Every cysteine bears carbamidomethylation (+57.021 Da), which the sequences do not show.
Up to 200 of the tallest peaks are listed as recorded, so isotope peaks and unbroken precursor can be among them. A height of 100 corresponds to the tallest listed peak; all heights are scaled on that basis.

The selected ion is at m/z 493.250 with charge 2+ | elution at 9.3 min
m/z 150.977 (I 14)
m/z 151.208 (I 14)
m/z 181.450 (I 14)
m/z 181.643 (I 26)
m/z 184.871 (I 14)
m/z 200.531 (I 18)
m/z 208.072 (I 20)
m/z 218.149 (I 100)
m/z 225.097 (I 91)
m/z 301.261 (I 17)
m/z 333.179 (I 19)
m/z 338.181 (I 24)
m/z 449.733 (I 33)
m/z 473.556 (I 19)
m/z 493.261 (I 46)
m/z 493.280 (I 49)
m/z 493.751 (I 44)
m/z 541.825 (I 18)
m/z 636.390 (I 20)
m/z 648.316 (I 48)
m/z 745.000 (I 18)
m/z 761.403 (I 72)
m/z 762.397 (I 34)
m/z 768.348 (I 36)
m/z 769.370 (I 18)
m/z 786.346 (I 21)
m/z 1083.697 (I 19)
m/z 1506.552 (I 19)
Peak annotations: 218.149 = y(2) +AK, 333.179 = y(3) +D, 648.316 = y(6) +DSI, 761.403 = y(7) +L, 449.733 = y(8)^2 +H, 225.097 = b(2) +SH, 338.181 = b(3) +L, 768.348 = b(7)
Matches: {"SHLDSIDAK": 0.99}
Formula: C41H68N12O16; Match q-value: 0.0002; Observed mass: 984.485 Da; Termini: one end was not made by the enzyme

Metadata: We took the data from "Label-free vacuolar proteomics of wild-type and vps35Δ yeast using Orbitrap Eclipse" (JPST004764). Taxonomy: Saccharomyces cerevisiae. Vacuole isolation from stationary-phase cells; digestion with the Preomics iST kit; label-free DDA on an Orbitrap Eclipse with FAIMS (-45/-65 V); Proteome Discoverer search against UniProt yeast, 1% FDR. Recorded for this sample: strain: BY4741; material: isolated vacuoles; genotype: vps35 deletion; time: stationary phase. The peptides result from digestion with trypsin. Acquired on Orbitrap Eclipse with HCD.